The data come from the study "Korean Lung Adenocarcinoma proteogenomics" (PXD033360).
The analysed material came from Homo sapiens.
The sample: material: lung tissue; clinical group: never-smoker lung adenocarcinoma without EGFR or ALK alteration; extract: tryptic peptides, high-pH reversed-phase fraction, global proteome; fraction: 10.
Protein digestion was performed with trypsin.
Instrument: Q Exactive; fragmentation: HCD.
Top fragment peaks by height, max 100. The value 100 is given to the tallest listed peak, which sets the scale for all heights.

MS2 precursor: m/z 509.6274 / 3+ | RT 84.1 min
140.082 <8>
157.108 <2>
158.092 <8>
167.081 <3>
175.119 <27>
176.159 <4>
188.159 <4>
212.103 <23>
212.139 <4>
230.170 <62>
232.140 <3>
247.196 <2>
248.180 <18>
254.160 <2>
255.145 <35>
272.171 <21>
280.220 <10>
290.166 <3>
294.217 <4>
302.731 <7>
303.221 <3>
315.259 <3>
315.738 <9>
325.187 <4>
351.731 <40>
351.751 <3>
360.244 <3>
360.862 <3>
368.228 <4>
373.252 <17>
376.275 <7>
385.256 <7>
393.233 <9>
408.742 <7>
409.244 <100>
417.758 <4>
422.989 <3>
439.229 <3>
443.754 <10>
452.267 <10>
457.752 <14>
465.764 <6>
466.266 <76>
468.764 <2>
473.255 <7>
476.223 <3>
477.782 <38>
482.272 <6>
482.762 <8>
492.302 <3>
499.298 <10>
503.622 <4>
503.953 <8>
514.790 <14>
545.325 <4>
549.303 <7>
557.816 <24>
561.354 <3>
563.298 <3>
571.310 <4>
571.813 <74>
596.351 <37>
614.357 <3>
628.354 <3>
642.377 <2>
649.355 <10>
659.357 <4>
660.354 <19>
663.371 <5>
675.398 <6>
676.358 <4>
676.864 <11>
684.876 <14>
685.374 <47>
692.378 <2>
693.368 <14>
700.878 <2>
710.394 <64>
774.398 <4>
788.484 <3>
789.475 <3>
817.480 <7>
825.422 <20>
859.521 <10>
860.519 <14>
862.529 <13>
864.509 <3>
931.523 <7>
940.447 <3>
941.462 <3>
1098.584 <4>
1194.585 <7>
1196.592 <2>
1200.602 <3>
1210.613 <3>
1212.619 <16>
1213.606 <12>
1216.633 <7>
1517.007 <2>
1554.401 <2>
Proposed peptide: [TMT6plex]-K[TMT6plex]DDNPNLPR 0.99
Mods: a TMT 6/10/11-plex tag on the N-terminus and a TMT 6/10/11-plex tag on K1 | Chemical formula: C60[13C]8H113N17[15N]2O20 | Calculated mass: 1525.8618 Da | Matched intensity: 58% | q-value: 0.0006 | Source protein: Albumin (ALB, P02768) | Protein's organism: Homo sapiens
Assigned peaks: y1-H2O at 157.108, y1-NH3 at 158.092, y1 at 175.119, internal NP at 212.103, tag ion at 230.170, y2-H2O at 254.160, y2-NH3 at 255.145, y2 at 272.171, y5-NH3++ at 290.166, b1++ at 294.217, internal PNL at 325.187, b2++ at 351.731, y3-NH3 at 368.228, y3 at 385.256, b3++ at 409.244, internal NPNL at 439.229, b4-NH3++ at 457.752, b4++ at 466.266, y4-NH3 at 482.272, y4 at 499.298, precursor-H2O+++ at 503.622, precursor-NH3+++ at 503.953, b5++ at 514.790, b6-NH3++ at 563.298, b6++ at 571.813, y5 at 596.351, b7++ at 628.354, y6-NH3 at 693.368, y6 at 710.394, b3 at 817.480, y7 at 825.422, b4 at 931.523, y8 at 940.447